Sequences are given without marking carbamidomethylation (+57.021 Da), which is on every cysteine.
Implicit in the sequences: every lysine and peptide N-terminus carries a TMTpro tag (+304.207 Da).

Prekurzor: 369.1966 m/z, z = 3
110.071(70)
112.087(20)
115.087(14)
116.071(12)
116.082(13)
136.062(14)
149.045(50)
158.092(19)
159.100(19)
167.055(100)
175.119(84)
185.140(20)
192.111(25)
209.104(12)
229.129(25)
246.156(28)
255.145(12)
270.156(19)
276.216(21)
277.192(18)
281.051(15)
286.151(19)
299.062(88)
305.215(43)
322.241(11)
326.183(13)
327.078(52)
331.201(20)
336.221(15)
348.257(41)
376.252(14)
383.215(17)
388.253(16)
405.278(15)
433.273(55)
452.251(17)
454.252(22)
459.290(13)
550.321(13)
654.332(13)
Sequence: M[+15.9949]AEAHAR, 99%
Modifications: oxidation on M1
Chemical formula: C39[13C]7H77N13[15N]2O14S
Theoretical neutral mass: 1104.5671 Da
Intensity explained: 36%
Bonds covered: 5 of 6
Organism: Homo sapiens
What each peak is: 110.071 = immonium H, 112.087 = immonium R-NH3, 158.092 = y(1)-NH3+, 175.119 = y(1)+, 192.111 = y(3)++, 229.129 = y(2)-NH3+, 246.156 = y(2)+, 305.215 = intact tag, 383.215 = y(3)+, 452.251 = b(1)+, 454.252 = y(4)+, 459.290 = b(2)-CH4SO+, 654.332 = y(6)+

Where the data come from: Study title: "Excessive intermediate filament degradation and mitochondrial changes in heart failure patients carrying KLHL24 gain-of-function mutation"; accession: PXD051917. Sample from Homo sapiens. Digestion enzyme: trypsin. Instrument: Orbitrap Exploris 480 (fragmentation by HCD).